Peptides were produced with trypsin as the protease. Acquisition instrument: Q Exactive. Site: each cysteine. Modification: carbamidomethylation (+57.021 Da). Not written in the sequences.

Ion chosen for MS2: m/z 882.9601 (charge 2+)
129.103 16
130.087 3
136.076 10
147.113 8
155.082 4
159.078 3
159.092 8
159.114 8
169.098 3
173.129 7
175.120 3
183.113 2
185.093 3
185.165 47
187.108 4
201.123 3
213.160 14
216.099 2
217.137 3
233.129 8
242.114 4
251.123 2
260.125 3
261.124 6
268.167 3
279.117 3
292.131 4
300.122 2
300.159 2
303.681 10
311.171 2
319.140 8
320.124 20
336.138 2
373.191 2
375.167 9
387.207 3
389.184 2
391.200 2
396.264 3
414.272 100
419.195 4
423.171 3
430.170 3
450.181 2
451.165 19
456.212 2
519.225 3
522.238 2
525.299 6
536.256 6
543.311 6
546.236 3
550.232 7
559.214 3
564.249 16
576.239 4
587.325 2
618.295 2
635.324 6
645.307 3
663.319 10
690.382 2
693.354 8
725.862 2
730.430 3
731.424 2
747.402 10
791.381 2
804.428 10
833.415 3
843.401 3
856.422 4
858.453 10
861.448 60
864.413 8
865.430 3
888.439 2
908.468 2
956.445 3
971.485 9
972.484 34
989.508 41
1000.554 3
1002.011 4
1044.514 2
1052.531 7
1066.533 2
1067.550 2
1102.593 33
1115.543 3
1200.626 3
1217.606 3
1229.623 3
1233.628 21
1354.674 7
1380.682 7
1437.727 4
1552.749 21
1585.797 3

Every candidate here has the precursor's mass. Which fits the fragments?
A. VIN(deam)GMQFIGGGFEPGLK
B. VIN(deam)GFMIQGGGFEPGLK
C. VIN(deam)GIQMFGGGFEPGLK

Which one? B, VIN(deam)GFMIQGGGFEPGLK.

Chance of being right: 99%
Peak annotations:
147.113,y1
414.272,y4
543.311,y5
690.382,y6
747.402,y7
804.428,y8
861.448,y9
989.508,y10
1102.593,y11
1233.628,y12
1380.682,y13
1437.727,y14
1552.749,y15
833.415,y16(2+)
213.160,b2
663.319,b6
129.103,y1-H2O
130.087,y1-NH3
396.264,y4-H2O
525.299,y5-H2O
971.485,y10-H2O
972.484,y10-NH3
645.307,b6-H2O
185.165,a2
635.324,a6
155.082,internal PG
251.123,internal FM-CO
268.167,internal PGL
279.117,internal FM
319.140,internal GGGF
320.124,internal N(deam)GF
336.138,internal GFM
373.191,internal MIQ
451.165,internal N(deam)GFM